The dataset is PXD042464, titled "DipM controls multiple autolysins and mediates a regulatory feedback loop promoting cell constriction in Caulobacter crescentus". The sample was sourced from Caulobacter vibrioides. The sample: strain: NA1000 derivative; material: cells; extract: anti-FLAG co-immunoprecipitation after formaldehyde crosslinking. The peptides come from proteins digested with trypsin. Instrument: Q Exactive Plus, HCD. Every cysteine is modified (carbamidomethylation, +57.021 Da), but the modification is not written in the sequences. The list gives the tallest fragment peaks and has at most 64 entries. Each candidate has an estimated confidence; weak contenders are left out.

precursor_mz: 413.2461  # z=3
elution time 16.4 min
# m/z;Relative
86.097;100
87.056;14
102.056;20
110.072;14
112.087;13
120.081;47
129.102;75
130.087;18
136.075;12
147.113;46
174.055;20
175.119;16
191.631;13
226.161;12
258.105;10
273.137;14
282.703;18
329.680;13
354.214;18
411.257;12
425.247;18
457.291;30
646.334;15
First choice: RKPPLDAALEK
Certainty: 99%
Modified residues: none
Theoretical neutral mass: 1236.7190 Da
Error: -2.1 ppm
Protein: Conserved hypothetical cytosolic protein (CCNA_00380, A0A0H3C5R2)
Stretches of unproven order: R1-P3, P4-L5, L9-E10
Labelled peaks:
- y1, 147.11
- y6, 646.33
- b3²⁺, 191.63
- b6²⁺, 354.21
- b8²⁺, 425.25
- y1-H2O, 129.10
- y1-NH3, 130.09
- Imm-L/I, 86.10
- Imm-E, 102.06
- Imm-R-NH3, 112.09